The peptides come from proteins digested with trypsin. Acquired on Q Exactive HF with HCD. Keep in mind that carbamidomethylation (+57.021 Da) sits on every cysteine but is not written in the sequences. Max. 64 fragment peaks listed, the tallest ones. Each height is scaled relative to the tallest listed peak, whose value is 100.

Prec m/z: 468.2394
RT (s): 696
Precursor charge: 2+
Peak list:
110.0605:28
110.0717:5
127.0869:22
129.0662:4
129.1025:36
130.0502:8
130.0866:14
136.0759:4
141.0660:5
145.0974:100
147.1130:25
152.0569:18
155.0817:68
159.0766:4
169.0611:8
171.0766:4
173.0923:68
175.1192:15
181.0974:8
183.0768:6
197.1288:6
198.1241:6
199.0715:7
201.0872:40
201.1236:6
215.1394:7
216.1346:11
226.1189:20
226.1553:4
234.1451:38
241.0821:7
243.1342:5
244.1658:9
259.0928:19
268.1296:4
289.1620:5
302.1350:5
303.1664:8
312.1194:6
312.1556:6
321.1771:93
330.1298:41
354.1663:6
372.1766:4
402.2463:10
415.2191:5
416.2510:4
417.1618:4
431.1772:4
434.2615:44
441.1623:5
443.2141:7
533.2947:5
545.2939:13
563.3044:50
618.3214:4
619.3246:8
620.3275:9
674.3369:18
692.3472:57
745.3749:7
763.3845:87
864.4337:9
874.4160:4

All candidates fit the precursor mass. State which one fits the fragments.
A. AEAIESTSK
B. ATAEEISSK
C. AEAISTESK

B; ATAEEISSK.

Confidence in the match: 99%
Peaks accounted for: 147.1130 is y1 +K, 234.1451 is y2 +S, 321.1771 is y3 +S, 434.2615 is y4 +I, 563.3044 is y5 +E, 692.3472 is y6 +E, 763.3845 is y7 +A, 864.4337 is y8 +T, 173.0923 is b2 +AT, 129.1025 is y1-H2O, 130.0866 is y1-NH3, 303.1664 is y3-H2O, 416.2510 is y4-H2O, 545.2939 is y5-H2O, 674.3369 is y6-H2O, 745.3749 is y7-H2O, 155.0817 is b2-H2O, 226.1189 is b3-H2O, 145.0974 is a2, 216.1346 is a3, 183.0768 is int AE-H2O, 201.0872 is int AE, 201.1236 is int IS, 215.1394 is int EI-CO, 241.0821 is int EE-H2O, 243.1342 is int EI, 259.0928 is int EE, 302.1350 is int TAE, 312.1194 is int AEE-H2O, 330.1298 is int AEE, 354.1663 is int EEI-H2O, 372.1766 is int EEI, 431.1772 is int TAEE, 443.2141 is int AEEI